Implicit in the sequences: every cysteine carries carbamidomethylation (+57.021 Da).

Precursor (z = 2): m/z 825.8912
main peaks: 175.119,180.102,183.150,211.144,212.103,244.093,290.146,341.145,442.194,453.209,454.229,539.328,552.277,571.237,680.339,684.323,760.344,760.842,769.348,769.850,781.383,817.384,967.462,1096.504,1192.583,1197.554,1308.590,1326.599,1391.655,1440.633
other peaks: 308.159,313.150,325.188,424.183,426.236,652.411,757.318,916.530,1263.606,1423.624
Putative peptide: LPNETEWTQVYDR (confident, 99%)
Mods: none
Chemical formula: C73H107N19O25
Precursor error: -0.4 ppm
Protein match: diguanylate cyclase (B9G79_14755, A0A1Z3NB86)
Protein's organism: Bdellovibrio bacteriovorus
Precursor neutral mass: 1649.768 Da
Residues whose order the peaks leave open: none
Matched peaks: 175.119 is y1, 183.150 is a2, 211.144 is b2, 212.103 is int. PN, 244.093 is int. NE, 290.146 is y2, 308.159 is b3-17, 325.188 is b3, 341.145 is int. PNE, 426.236 is a4, 442.194 is int. PNET, 453.209 is y3, 454.229 is b4, 552.277 is y4, 571.237 is int. PNETE, 680.339 is y5, 684.323 is b6, 757.318 is int. PNETEW, 760.344 is y12-18(2+), 760.842 is y12-17(2+), 769.348 is y12(2+), 769.850 is y12(2+)+i, 781.383 is y6, 817.384 is precursor-17(2+), 967.462 is y7, 1096.504 is y8, 1197.554 is y9, 1308.590 is y10-18, 1326.599 is y10, 1440.633 is y11

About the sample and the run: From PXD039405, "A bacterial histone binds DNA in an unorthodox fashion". Recorded for this sample: organism: Bdellovibrio bacteriovorus; material: cells; extract: whole cell extract; method: Q Exactive, HCD, 120 min gradient. Digest: trypsin. How were the ions fragmented? By HCD.